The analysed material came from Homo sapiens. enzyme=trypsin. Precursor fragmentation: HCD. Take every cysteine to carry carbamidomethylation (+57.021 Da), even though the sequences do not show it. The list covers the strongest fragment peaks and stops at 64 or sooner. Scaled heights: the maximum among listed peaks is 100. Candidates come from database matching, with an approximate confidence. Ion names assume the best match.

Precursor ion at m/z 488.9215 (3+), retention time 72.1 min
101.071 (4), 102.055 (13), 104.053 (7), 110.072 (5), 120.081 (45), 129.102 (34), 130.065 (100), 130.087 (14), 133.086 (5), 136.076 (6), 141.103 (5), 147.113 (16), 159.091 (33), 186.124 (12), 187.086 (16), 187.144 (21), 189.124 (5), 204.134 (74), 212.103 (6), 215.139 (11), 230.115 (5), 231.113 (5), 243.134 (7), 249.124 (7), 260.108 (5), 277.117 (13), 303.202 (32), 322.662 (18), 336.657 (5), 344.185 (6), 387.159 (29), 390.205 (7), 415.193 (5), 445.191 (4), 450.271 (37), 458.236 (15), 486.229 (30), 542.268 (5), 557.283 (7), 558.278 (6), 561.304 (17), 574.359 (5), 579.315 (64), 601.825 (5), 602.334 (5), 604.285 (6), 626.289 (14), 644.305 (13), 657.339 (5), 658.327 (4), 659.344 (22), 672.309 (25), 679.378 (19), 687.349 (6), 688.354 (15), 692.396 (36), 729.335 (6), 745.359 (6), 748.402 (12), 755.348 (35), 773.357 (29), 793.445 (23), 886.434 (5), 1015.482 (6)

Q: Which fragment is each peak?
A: E immonium at 102.055, F immonium at 120.081, y1-18 at 129.102, y1-17 at 130.087, y1 at 147.113, W immonium at 159.091, y2-18 at 186.124, int. TL-28 at 187.144, y2 at 204.134, int. TL at 215.139, int. LE at 243.134, int. EF-28 at 249.124, int. EF at 277.117, y3 at 303.202, b5(2+) at 336.657, b3 at 387.159, int. LEF at 390.205, y4 at 450.271, a4 at 458.236, b4 at 486.229, int. DRVW at 557.283, y5-18 at 561.304, y5 at 579.315, b5 at 672.309, y6 at 692.396, a6 at 745.359, b6-18 at 755.348, b6 at 773.357, y7 at 793.445, b7 at 886.434, b8 at 1015.482

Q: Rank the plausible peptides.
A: N[+0.9840]DRVWTLEFVGK (0.99)

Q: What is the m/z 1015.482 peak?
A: The ion at m/z 1015.482 is b8, corresponding to the first 8 residues (NDRVWTLE), charge 1+.

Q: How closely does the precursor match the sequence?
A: By calculation the m/z is 488.9209, which means an error of +1.2 ppm.

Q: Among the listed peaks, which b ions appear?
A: b3, b4, b5, b6, b7 and b8.

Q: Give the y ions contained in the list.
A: y1, y2, y3, y4, y5, y6 and y7.